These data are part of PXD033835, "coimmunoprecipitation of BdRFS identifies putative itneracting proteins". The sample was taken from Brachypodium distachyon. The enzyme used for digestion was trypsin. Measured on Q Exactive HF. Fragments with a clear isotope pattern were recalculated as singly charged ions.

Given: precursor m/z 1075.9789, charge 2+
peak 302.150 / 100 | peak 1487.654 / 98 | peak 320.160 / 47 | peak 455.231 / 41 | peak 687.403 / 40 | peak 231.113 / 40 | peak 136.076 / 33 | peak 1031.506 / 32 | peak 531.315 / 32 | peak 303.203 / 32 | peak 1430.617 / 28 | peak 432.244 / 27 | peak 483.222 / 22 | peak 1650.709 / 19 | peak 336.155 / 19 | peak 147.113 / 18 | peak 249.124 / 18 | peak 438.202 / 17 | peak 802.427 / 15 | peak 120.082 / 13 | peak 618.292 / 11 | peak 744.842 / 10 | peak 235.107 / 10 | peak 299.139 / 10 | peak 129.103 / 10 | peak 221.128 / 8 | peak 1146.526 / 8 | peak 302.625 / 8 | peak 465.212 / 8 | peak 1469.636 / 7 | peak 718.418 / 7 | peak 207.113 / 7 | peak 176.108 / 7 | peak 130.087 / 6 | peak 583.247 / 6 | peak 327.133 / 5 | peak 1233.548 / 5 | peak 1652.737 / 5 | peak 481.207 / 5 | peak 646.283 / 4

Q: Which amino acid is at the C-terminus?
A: Lysine (K).

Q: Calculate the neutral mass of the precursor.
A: Multiplying (m/z − 1.00728) by 2 gives a neutral mass of 2149.943 Da.

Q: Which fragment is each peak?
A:
- immonium F, 120.082
- y1-H2O, 129.103
- y1-NH3, 130.087
- immonium Y, 136.076
- y1, 147.113
- internal AY-CO, 207.113
- a2, 221.128
- b2-H2O, 231.113
- internal AY, 235.107
- b2, 249.124
- internal YY-CO, 299.139
- b3-H2O, 302.150
- y3, 303.203
- b3, 320.160
- internal YY, 327.133
- internal TAY, 336.155
- y4, 432.244
- a4, 455.231
- b4-H2O, 465.212
- b4, 483.222
- y5, 531.315
- a5, 618.292
- b5, 646.283
- y7, 687.403
- y8, 802.427
- y11, 1031.506
- y12, 1146.526
- y13, 1233.548
- y16-H2O, 1430.617
- y17-H2O, 1487.654
- y18-H2O, 1650.709

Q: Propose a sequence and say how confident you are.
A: FTAYYGGTGSDGGDDGVVEGVK [0.99]

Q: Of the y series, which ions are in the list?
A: y1, y3, y4, y5, y7, y8, y11, y12 and y13.

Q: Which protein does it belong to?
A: Uncharacterized protein (LOC100827723, I1IQE0), residues 101 to 122.

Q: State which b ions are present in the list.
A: b2, b3, b4 and b5.